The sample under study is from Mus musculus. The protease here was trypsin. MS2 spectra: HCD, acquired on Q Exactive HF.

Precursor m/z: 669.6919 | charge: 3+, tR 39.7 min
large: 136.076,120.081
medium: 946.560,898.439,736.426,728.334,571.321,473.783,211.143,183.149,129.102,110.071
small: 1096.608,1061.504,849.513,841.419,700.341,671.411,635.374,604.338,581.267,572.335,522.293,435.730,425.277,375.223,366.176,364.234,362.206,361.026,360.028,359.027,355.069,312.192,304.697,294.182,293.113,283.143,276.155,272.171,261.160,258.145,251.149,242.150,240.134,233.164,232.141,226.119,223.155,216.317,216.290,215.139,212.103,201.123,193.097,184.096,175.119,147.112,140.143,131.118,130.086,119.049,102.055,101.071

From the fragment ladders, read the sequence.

The neutral mass is 2006.054 Da for the 3+ precursor at m/z 669.6919.

y ladder, starting at 19.018 for water plus a proton, read from the C-terminus:
y1 147.112: +128.094 = K
y2 276.155: +129.043 = E
y3 375.223: +99.068 = V
y4 522.293: +147.070 = F
y5 635.374: +113.081 = L/I
y6 736.426: +101.052 = T
y7 849.513: +113.087 = L/I
y8 946.560: +97.047 = P
Going from the last y ion to the whole peptide (MH+): 1060.50 = a stretch of undetermined residues

In the b series, reading runs from the N-terminus and begins at a proton (1.007):
b 366.176: +365.169 = a stretch of undetermined residues
b 581.267: +215.091 = possibly N + T, or Q + S
b 728.334: +147.067 = F
b 841.419: +113.085 = L/I
b 898.439: +57.020 = G
b 1061.504: +163.065 = Y

These singly charged ions give only part of the sequence: <365.169><215.091>FLGYPLTLFVEK. L = Leu or Ile.

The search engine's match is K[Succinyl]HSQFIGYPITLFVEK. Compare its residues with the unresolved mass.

K[Succinyl]H weighs 365.170, for the gap of 365.169.
SQ weighs 215.091, for the gap of 215.091.
The whole peptide comes to 2006.051 Da, against 2006.054 measured.

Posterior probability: 99%
Peak labels:
- immonium Q, 101.071
- immonium E, 102.055
- immonium H, 110.071
- immonium F, 120.081
- y1-H2O, 129.102
- y1-NH3, 130.086
- immonium Y, 136.076
- y1, 147.112
- int. PI-CO, 183.149
- a1, 201.123
- int. PI, 211.143
- int. IT, 215.139
- int. FI-CO, 233.164
- y2-H2O, 258.145
- int. FI, 261.160
- y2, 276.155
- int. PIT-H2O, 294.182
- int. PIT, 312.192
- int. TLF, 362.206
- b2, 366.176
- y3, 375.223
- int. PITL, 425.277
- y8^2, 473.783
- y4, 522.293
- b4, 581.267
- y5, 635.374
- int. PITLFV, 671.411
- a5, 700.341
- b5, 728.334
- y6, 736.426
- b6, 841.419
- y7, 849.513
- b7, 898.439
- y8, 946.560
- b8, 1061.504